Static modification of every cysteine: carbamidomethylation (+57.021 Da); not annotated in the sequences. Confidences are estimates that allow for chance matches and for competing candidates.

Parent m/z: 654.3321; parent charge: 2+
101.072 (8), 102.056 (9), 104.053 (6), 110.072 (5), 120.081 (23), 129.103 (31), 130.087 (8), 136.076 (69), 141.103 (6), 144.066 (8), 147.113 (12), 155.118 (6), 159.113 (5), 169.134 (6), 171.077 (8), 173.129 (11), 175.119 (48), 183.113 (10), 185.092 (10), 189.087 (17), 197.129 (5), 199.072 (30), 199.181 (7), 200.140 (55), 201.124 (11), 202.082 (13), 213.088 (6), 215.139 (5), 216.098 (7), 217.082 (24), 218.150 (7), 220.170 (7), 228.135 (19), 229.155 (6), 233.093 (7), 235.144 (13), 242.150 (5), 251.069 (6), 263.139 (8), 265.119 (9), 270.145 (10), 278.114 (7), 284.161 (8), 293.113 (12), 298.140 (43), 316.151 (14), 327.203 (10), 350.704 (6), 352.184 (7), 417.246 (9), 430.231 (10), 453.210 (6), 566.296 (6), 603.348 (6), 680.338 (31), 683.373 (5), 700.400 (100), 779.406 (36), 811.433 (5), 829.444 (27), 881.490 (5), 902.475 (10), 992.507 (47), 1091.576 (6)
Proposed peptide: DTVYEPSVLER - secure
Elemental formula: C57H90N14O21
Monoisotopic mass: 1306.6405 Da
Bonds covered: 7 of 10
Stretches of unproven order: D1-T2, S7-V8, L9-E10
Explained peaks:
102.056,imm. E
136.076,imm. Y
173.129,int TV-CO
175.119,y1
183.113,int TV-H2O
185.092,int PS
189.087,a2
199.072,b2-H2O
201.124,int TV
217.082,b2
235.144,int VY-CO
263.139,int VY
265.119,int YE-CO
284.161,int PSV
293.113,int YE
298.140,b3-H2O
316.151,b3
350.704,y6++
417.246,y3
603.348,y5
683.373,y6-NH3
700.400,y6
811.433,y7-H2O
829.444,y7
992.507,y8
1091.576,y9

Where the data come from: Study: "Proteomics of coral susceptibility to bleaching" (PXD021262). The sample: organism: Montipora capitata; material: coral tissue and skeletal matrix. Protease for the digest: trypsin. Mass spectrometer Q Exactive, fragmentation HCD.